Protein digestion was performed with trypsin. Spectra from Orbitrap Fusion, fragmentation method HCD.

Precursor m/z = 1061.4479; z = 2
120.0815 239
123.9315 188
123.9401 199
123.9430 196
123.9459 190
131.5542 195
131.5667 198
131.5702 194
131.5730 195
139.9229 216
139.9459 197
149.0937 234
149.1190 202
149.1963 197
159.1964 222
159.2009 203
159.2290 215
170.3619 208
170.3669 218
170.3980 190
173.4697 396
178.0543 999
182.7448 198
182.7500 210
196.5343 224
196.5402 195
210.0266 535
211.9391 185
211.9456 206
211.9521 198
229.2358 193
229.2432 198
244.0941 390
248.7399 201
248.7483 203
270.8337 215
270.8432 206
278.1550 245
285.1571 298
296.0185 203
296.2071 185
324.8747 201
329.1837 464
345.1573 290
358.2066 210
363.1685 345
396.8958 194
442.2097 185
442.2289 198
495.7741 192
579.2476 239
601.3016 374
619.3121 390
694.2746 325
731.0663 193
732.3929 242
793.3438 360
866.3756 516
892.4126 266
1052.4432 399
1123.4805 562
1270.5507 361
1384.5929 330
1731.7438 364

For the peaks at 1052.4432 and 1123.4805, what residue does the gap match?
Taking the difference yields 71.0373, in agreement with alanine (A), residue mass 71.0371.

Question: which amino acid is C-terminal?
Lysine (K)

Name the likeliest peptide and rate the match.
ADGFPSYNFAC[Carbamidomethyl]VVDDADMK
Conf.: confident

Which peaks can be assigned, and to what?
* 120.0815 = imm F
* 244.0941 = b3
* 278.1550 = y2
* 579.2476 = y5
* 694.2746 = y6
* 793.3438 = y7
* 866.3756 = y15++
* 892.4126 = y8
* 1052.4432 = y9
* 1123.4805 = y10
* 1270.5507 = y11
* 1384.5929 = y12
* 1731.7438 = y15

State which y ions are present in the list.
y2, y5, y6, y7, y8, y9, y10, y11, y12 and y15.

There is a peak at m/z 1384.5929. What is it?
You are looking at y12 at m/z 1384.5929, which corresponds to the last 12 residues (NFACVVDDADMK), charge 1+.

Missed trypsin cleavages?
No missed cleavages.

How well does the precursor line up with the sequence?
Taking 1061.4482 as the calculated m/z, the error equals -0.3 ppm.